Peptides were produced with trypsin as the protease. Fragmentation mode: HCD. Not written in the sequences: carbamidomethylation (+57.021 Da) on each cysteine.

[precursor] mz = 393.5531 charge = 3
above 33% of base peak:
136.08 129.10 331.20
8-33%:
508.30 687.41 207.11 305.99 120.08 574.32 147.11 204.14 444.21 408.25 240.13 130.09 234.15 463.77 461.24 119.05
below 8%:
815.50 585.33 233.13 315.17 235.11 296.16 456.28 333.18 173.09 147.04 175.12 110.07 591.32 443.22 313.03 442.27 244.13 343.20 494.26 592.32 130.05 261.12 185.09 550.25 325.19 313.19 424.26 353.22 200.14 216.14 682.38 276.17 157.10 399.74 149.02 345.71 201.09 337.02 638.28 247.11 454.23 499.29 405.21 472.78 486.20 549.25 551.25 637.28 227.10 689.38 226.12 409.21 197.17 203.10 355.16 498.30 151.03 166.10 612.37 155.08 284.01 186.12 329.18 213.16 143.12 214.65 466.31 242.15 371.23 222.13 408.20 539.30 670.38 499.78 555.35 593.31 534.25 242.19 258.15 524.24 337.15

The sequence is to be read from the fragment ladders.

Precursor neutral mass is 1177.637 Da (m/z 393.5531, charge state 3+).

y ions read from the C-terminal end; the starting point is water plus a proton (19.018):
y1 147.11: +128.09 = K
y2 204.14: +57.03 = G
y3 333.18: +129.04 = E
y4 461.24: +128.06 = Q
y5 574.32: +113.08 = L/I
y6 687.41: +113.09 = L/I
y7 815.50: +128.09 = K
Final y -> MH+: 363.14 = an open gap

Partial sequence: <363.14>KLLQEGK. I and L are not distinguished.

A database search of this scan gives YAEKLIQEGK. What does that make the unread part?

363.14 = YAE (calculated 363.143)
Total: 1177.634 Da calculated, 1177.637 Da from the precursor.

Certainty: firm, 99%
Marked peaks:
147.11 → y1
204.14 → y2
333.18 → y3
461.24 → y4
574.32 → y5
687.41 → y6
815.50 → y7
408.25 → y7²⁺
472.78 → y8²⁺
508.30 → y9²⁺
235.11 → b2
129.10 → y1-H2O
130.09 → y1-NH3
186.12 → y2-H2O
315.17 → y3-H2O
443.22 → y4-H2O
444.21 → y4-NH3
670.38 → y6-NH3
399.74 → y7-NH3²⁺
463.77 → y8-H2O²⁺
499.29 → y9-H2O²⁺
499.78 → y9-NH3²⁺
207.11 → a2
173.09 → int AE-CO
201.09 → int AE
240.13 → int EK-H2O
242.15 → int IQ
242.19 → int KL
258.15 → int EK
329.18 → int AEK
353.22 → int EKL-H2O
371.23 → int EKL
442.27 → int AEKL
136.08 → immonium Y